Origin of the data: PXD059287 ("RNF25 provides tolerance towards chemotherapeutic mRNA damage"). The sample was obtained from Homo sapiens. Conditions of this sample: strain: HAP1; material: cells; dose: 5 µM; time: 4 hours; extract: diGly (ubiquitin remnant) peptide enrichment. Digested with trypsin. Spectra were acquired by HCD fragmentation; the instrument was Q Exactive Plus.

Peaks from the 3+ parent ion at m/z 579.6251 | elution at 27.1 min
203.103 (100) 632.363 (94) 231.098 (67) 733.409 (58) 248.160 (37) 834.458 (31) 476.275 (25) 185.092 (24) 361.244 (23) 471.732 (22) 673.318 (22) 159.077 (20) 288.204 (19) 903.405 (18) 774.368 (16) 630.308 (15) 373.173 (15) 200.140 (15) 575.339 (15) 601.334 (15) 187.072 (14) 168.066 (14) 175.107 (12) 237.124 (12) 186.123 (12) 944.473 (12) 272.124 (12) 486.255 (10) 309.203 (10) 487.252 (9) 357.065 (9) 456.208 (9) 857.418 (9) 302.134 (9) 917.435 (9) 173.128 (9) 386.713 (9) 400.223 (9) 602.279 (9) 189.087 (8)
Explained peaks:
  159.077 int AS
  187.072 int GE
  200.140 int AK
  203.103 a2
  231.098 b2
  248.160 y2
  272.124 int GVD
  302.134 b3
  361.244 y3
  373.173 int TGVD
  476.275 y4
  575.339 y5
  630.308 b6
  632.363 y6
  733.409 y7
  774.368 b8
  834.458 y8
  903.405 b9
Plausible peptides:
* TEAKEASGETTGVDITK | very high, 99%
PTMs: none; Molecular formula: C71H121N19O31; Mass error: +3.4 ppm; Intensity explained: 68%; Bonds covered: 11 of 16; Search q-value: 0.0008; Neutral mass: 1735.853 Da; Order not fixed by the main ion series: T1-E2, K4-A6, S7-G8, T16-K17